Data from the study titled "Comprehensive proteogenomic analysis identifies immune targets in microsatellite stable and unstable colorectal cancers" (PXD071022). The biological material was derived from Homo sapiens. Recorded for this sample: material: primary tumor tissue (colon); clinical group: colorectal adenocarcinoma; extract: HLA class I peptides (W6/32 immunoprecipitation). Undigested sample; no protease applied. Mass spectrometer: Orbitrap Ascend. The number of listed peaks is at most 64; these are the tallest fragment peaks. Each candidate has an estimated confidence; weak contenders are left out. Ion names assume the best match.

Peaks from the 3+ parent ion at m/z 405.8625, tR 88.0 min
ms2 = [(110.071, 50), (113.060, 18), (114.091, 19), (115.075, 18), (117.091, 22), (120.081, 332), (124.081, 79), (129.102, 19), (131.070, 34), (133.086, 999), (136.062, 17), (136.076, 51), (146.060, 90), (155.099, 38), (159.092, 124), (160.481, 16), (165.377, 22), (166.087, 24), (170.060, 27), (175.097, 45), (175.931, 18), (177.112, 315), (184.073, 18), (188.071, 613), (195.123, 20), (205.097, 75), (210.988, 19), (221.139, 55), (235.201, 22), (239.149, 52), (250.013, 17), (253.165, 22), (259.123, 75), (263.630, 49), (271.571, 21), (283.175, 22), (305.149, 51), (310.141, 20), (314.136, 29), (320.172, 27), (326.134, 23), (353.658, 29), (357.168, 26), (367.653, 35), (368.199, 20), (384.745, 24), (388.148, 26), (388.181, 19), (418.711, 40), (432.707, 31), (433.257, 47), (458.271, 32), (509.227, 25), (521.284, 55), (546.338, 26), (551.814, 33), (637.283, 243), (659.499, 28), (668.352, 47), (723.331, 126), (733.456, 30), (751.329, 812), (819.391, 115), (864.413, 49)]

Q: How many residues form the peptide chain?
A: Peptide length = 9 residues.

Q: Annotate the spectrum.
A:
m/z 205.10: y(1) +W
m/z 509.23: b(4)
m/z 637.28: b(5) +Q
m/z 751.33: b(6) +N
m/z 864.41: b(7) +I
m/z 432.71: b(7)++
m/z 310.14: b(5)-H2O++
m/z 367.65: b(6)-NH3++
m/z 723.33: a(6)
m/z 110.07: imm(H)
m/z 120.08: imm(F)
m/z 159.09: imm(W)

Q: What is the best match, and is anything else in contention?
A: HSHFQNIFW
Confidence: 98%

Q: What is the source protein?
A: Very long chain fatty acid elongase 6 (ELOVL6, Q9H5J4), residues 226 to 234.

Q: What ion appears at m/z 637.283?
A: m/z 637.283 is identified as b(5), representing the first 5 residues (HSHFQ), charge 1+.

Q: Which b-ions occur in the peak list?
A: b4, b5, b6 and b7.

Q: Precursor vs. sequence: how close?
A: From the calculated m/z, 405.8613, an error of +2.9 ppm follows.